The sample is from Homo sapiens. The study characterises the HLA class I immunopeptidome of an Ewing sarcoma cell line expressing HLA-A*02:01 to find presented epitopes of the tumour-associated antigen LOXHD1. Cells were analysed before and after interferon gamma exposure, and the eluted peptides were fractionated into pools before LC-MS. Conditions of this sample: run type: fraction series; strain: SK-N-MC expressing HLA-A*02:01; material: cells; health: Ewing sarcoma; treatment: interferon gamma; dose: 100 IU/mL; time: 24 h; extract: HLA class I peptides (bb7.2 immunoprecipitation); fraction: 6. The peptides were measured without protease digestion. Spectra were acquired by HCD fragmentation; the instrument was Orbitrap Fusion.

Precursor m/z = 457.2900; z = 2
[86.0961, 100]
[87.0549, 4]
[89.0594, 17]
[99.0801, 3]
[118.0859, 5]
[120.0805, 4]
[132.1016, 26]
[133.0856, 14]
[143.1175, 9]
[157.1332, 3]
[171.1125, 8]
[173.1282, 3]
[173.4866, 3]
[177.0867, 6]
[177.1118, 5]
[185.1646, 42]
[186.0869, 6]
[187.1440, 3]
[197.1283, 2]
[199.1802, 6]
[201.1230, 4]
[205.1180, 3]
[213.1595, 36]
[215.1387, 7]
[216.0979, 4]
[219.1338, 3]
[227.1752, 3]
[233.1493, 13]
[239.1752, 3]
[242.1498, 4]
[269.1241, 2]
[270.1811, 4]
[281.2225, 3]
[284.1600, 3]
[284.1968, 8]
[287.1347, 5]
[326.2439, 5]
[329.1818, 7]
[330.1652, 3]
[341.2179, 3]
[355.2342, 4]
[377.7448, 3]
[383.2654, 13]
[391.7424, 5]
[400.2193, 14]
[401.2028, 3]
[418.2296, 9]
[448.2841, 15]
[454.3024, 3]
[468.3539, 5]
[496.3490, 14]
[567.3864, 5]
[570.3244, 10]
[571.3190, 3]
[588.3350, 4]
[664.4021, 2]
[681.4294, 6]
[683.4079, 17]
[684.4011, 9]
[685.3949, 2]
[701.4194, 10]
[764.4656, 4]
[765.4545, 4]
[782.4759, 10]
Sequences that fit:
  VLIGIANTL: high
Modified residues: none
Error: +1.1 ppm
Organism: Homo sapiens
Neutral mass: 912.565 Da
Fragment assignments: [(86.0961, "L/I immonium"), (87.0549, "N immonium"), (132.1016, "y1"), (143.1175, "int(IG-CO)"), (171.1125, "int(IG)"), (185.1646, "a2"), (186.0869, "int(AN)"), (199.1802, "int(LI-CO)"), (213.1595, "b2"), (215.1387, "y2-H2O"), (216.0979, "int(NT)"), (227.1752, "int(LI)"), (233.1493, "y2"), (242.1498, "int(GIA)"), (269.1241, "int(ANT-H2O)"), (284.1968, "int(LIG)"), (287.1347, "int(ANT)"), (326.2439, "b3"), (329.1818, "y3-H2O"), (330.1652, "y3-NH3"), (355.2342, "int(IGIA)"), (383.2654, "b4"), (400.2193, "y4-H2O"), (401.2028, "y4-NH3"), (418.2296, "y4"), (448.2841, "p-H2O 2+"), (468.3539, "a5"), (496.3490, "b5"), (567.3864, "b6"), (570.3244, "y6-H2O"), (588.3350, "y6"), (664.4021, "b7-NH3"), (681.4294, "b7"), (683.4079, "y7-H2O"), (701.4194, "y7"), (764.4656, "b8-H2O"), (765.4545, "b8-NH3"), (782.4759, "b8")]